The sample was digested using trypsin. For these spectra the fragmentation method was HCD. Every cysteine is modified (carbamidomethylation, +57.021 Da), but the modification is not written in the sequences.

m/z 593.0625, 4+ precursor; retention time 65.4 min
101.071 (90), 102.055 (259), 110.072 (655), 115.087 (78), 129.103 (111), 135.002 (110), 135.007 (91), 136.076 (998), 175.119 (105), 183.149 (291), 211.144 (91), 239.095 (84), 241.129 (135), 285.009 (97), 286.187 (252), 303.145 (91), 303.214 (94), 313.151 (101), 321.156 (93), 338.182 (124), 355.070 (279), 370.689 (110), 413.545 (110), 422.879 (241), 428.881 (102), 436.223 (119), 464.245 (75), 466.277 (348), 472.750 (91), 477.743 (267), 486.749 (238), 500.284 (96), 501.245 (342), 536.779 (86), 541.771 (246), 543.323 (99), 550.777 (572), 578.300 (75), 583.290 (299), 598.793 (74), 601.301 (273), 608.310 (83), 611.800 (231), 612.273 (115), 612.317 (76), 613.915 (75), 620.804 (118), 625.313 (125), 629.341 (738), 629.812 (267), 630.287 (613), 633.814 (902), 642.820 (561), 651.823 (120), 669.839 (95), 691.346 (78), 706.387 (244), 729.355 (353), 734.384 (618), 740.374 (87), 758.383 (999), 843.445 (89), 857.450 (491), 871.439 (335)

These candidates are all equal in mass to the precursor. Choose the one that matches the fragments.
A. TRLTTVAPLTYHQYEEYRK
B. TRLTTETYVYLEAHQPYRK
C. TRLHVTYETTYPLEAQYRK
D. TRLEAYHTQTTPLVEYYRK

It's D: TRLEAYHTQTTPLVEYYRK. The matched b and y ions number 2 for A, 2 for B, 2 for C and 13 for D.

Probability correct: 99%
Ions assigned:
ion	m/z
y2 +RK	303.21
y3 +Y	466.28
y4 +Y	629.34
y5 +E	758.38
y6 +V	857.45
b4	500.28
b6 +AY	734.38
b7 +H	871.44
b7++	436.22
b8++ +T	486.75
b9++ +Q	550.78
b10++ +T	601.30
b11++ +T	651.82
y1-H2O	129.10
y2-NH3	286.19
y4-NH3	612.32
y5-H2O	740.37
y5-H2O++	370.69
b2-NH3	241.13
b8-H2O++	477.74
b9-H2O++	541.77
b11-H2O++	642.82
b12-H2O++	691.35
a6	706.39
a7	843.45
int. PL-CO	183.15
int. PL	211.14
int. EYYR	612.27
immonium Q	101.07
immonium E	102.06
immonium H	110.07
immonium Y	136.08